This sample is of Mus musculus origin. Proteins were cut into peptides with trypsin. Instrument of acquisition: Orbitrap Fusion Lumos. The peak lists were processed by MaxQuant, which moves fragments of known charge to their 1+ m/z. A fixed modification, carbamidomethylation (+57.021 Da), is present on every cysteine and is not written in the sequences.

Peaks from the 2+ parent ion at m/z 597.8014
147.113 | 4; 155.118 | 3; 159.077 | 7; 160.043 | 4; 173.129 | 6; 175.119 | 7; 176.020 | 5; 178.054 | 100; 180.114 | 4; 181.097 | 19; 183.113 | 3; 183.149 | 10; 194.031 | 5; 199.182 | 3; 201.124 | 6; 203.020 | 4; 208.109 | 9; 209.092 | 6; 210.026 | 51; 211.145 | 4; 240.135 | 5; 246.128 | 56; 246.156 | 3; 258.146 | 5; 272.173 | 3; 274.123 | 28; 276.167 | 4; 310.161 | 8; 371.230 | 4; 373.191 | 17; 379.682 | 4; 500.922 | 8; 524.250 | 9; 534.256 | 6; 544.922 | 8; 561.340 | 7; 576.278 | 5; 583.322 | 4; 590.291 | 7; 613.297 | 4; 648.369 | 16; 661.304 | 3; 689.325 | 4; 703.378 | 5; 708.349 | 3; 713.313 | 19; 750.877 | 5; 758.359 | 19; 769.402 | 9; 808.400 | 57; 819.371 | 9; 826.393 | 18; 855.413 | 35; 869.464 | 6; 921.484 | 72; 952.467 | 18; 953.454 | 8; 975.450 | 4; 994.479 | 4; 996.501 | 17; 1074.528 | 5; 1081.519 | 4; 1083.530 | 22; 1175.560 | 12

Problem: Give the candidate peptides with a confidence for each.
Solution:
1. CIICSATITR (98%)

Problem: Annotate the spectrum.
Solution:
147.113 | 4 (n/a); 155.118 | 3 (n/a); 159.077 | 7 (n/a); 160.043 | 4 (n/a); 173.129 | 6 (n/a); 175.119 | 7 (y1); 176.020 | 5 (n/a); 178.054 | 100 (n/a); 180.114 | 4 (n/a); 181.097 | 19 (n/a); 183.113 | 3 (n/a); 183.149 | 10 (n/a); 194.031 | 5 (n/a); 199.182 | 3 (n/a); 201.124 | 6 (n/a); 203.020 | 4 (n/a); 208.109 | 9 (n/a); 209.092 | 6 (n/a); 210.026 | 51 (n/a); 211.145 | 4 (n/a); 240.135 | 5 (n/a); 246.128 | 56 (a2); 246.156 | 3 (n/a); 258.146 | 5 (n/a); 272.173 | 3 (n/a); 274.123 | 28 (b2); 276.167 | 4 (y2); 310.161 | 8 (n/a); 371.230 | 4 (n/a); 373.191 | 17 (n/a); 379.682 | 4 (n/a); 500.922 | 8 (n/a); 524.250 | 9 (n/a); 534.256 | 6 (n/a); 544.922 | 8 (n/a); 561.340 | 7 (y5); 576.278 | 5 (n/a); 583.322 | 4 (n/a); 590.291 | 7 (n/a); 613.297 | 4 (n/a); 648.369 | 16 (y6); 661.304 | 3 (n/a); 689.325 | 4 (n/a); 703.378 | 5 (n/a); 708.349 | 3 (n/a); 713.313 | 19 (n/a); 750.877 | 5 (n/a); 758.359 | 19 (n/a); 769.402 | 9 (n/a); 808.400 | 57 (y7); 819.371 | 9 (n/a); 826.393 | 18 (n/a); 855.413 | 35 (n/a); 869.464 | 6 (n/a); 921.484 | 72 (y8); 952.467 | 18 (n/a); 953.454 | 8 (n/a); 975.450 | 4 (n/a); 994.479 | 4 (n/a); 996.501 | 17 (n/a); 1074.528 | 5 (n/a); 1081.519 | 4 (n/a); 1083.530 | 22 (n/a); 1175.560 | 12 (n/a)

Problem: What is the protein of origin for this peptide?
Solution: tRNA (guanine(27)-N(2))-dimethyltransferase (Trmt1l, A2RSY6), residues 183 to 192.

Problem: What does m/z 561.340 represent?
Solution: m/z 561.340 corresponds to y5, i.e. the last 5 residues (ATITR), charge 1+.

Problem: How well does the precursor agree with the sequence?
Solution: The m/z should be 597.8021 in theory, so the error is -1.2 ppm.